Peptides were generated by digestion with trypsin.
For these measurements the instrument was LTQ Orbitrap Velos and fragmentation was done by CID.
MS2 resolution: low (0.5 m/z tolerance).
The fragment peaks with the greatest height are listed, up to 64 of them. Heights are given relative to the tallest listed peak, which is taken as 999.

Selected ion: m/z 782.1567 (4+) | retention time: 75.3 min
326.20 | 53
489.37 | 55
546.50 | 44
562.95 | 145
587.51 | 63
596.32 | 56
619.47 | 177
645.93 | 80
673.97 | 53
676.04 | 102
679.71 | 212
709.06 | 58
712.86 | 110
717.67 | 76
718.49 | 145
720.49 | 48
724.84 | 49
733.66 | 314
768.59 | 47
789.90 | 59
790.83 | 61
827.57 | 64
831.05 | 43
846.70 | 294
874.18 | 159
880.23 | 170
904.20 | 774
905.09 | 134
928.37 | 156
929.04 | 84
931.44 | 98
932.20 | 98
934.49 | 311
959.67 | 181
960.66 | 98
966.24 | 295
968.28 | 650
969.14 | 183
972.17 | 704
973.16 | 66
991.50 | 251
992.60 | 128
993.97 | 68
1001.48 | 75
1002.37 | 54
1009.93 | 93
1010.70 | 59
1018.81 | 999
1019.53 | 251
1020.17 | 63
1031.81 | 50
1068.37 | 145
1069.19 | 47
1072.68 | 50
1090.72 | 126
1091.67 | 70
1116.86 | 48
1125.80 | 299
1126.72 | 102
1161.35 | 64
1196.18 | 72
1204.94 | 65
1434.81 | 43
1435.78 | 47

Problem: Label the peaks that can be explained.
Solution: [(326.20, "b3"), (489.37, "b4"), (546.50, "b5"), (562.95, "y9++"), (619.47, "y10++ or a6"), (645.93, "y16+++"), (676.04, "y11++"), (679.71, "y17+++"), (709.06, "b14-H2O++"), (712.86, "y18+++"), (718.49, "b7"), (733.66, "y12++"), (768.59, "y6"), (789.90, "y13++"), (831.05, "b16++"), (846.70, "y14++"), (904.20, "y15++"), (934.49, "y25+++"), (968.28, "y16++"), (972.17, "y26+++"), (991.50, "b10"), (992.60, "b10 isotope"), (1018.81, "y17++"), (1068.37, "y18++"), (1072.68, "b11-H2O"), (1090.72, "b11"), (1091.67, "b11 isotope"), (1125.80, "y19++"), (1161.35, "y20++"), (1204.94, "y21++"), (1434.81, "b14"), (1435.78, "b14 isotope")]

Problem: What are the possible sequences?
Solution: VLLYGTASADVTQDIIDLLNNQYKQDSK (confidence 99%)

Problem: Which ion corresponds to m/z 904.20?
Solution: You are looking at y15++ at m/z 904.20, which corresponds to the last 15 residues (DIIDLLNNQYKQDSK), charge 2+.

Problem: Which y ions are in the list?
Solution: y6, y9, y11, y12, y13, y14, y15, y16, y17, y18, y19, y20, y21, y25 and y26.